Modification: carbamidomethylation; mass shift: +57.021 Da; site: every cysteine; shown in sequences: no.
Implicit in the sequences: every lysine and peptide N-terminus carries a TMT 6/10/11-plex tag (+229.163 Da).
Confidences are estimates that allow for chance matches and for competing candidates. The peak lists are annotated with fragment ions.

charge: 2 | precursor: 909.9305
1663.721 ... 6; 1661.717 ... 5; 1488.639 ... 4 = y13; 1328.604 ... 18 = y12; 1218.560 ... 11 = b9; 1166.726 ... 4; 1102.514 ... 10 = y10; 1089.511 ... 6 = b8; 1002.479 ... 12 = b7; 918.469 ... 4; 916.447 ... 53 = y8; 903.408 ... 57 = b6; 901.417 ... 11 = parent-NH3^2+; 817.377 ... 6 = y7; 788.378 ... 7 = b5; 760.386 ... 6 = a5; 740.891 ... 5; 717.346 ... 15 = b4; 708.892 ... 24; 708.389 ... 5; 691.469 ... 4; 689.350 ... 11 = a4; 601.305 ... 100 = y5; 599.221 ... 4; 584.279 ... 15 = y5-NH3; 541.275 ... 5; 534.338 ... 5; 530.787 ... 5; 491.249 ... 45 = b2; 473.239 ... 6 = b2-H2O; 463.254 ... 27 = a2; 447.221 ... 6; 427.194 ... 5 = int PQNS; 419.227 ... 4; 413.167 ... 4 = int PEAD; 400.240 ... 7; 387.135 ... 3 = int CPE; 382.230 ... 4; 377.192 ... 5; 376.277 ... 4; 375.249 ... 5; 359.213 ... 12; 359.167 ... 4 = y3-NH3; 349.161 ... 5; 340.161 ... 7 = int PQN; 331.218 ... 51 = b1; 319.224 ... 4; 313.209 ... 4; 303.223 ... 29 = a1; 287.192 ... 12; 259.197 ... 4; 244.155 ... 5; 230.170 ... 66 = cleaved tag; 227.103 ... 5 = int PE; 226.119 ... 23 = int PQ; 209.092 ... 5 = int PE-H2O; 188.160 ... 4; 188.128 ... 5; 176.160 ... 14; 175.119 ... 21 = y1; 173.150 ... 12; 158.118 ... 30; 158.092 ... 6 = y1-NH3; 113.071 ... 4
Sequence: TCPEADVSEPQNSR - 0.99
Formula: C70[13C]4H120N21[15N]O29S
Calculated mass: 1817.8417 Da
Error: +2.6 ppm
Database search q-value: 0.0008
Species: Mus musculus
Residues whose order the peaks leave open: P3-E4, P10-S13

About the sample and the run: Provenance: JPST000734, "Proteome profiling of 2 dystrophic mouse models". Biological source: Mus musculus. Recorded for this sample: strain: C57BL/6 background; material: tibialis anterior muscle; health: mixed: healthy and Duchenne muscular dystrophy models; time: 80 weeks of age; multiplexed genotypes: wild type, mdx, mdx52 (3 mice each); fraction: IEF fraction 25. Proteins were cut into peptides with trypsin. Fragmentation: HCD; instrument: Q Exactive.